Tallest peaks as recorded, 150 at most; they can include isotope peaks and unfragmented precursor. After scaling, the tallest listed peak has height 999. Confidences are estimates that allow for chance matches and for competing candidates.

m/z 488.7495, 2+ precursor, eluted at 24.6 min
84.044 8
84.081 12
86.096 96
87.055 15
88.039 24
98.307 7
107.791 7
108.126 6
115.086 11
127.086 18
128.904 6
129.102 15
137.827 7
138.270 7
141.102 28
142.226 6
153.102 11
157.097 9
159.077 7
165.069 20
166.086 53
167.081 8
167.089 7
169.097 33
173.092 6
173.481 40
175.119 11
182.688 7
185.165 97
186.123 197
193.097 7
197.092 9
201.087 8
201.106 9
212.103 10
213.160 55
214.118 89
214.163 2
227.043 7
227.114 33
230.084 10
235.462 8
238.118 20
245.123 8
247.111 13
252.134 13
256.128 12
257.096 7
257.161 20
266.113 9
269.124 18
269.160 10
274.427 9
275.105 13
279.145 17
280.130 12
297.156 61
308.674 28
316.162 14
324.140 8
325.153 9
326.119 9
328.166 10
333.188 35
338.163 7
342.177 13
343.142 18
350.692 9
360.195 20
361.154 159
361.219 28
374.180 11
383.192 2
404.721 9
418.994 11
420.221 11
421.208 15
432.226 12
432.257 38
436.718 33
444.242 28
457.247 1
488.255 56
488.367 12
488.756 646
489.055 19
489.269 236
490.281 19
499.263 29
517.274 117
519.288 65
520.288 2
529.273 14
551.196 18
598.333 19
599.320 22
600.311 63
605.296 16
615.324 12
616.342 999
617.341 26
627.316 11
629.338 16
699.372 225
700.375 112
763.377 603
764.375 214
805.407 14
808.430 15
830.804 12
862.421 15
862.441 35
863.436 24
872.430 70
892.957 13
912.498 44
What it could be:
  NVM(+15.99)PSASRV (99%)
Modified residues: oxidation on M3
Formula: C39H69N13O14S
Mass error: +3.8 ppm
Intensity explained: 49%
Backbone bonds with an ion: 6 of 8
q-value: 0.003
Stretches of unproven order: S7-V9
What each peak is: 87.055 a1+, 159.077 int(SA), 186.123 a2+, 197.092 b2-NH3+, 214.118 b2+, 238.118 int(PSA-H2O), 247.111 int(VM(+15.99)), 256.128 int(PSA), 257.161 y2-NH3+, 297.156 b3-CH4SO+, 308.674 y6++, 343.142 b3-H2O+, 361.154 b3+, 361.219 y3+, 432.257 y4+, 499.263 int(PSASR), 519.288 y5+, 520.288 y5+ isotope, 598.333 y6-H2O+, 599.320 y6-NH3+, 616.342 y6+, 617.341 y6+ isotope, 763.377 y7+, 764.375 y7+ isotope, 862.441 y8+

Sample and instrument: Taxon: Homo sapiens. Sample conditions: run type: fraction series; strain: SK-N-MC expressing HLA-A*02:01; material: cells; health: Ewing sarcoma; treatment: untreated; extract: HLA class I peptides (bb7.2 immunoprecipitation); fraction: 3. Peptides analyzed as is, no protease digest. The experiment used Orbitrap Fusion as its mass spectrometer.